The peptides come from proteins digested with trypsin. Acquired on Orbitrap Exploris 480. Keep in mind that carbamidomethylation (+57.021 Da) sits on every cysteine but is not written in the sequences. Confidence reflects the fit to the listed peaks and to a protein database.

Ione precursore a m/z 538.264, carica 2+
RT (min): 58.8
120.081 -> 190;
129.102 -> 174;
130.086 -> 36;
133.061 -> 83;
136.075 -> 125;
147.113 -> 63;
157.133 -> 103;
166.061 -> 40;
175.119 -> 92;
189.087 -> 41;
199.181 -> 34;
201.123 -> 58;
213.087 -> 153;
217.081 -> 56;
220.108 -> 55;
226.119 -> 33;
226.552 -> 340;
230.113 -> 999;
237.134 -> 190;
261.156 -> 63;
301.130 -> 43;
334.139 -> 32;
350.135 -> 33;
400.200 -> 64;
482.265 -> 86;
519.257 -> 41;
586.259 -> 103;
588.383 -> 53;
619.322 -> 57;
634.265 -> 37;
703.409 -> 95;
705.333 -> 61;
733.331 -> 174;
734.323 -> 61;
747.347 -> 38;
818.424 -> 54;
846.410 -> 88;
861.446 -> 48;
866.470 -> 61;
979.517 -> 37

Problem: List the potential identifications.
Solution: VHYGEFLPN [0.99]

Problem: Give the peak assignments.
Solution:
y1: 133.061
y2: 230.113
b2: 237.134
b3: 400.200
b5: 586.259
b6: 733.331
b7: 846.410
y2-NH3: 213.087
b4-H2O^2: 220.108
a6: 705.333
a7: 818.424
int HY: 301.130
int GEF: 334.139
int YGE: 350.135
F immonium: 120.081
Y immonium: 136.075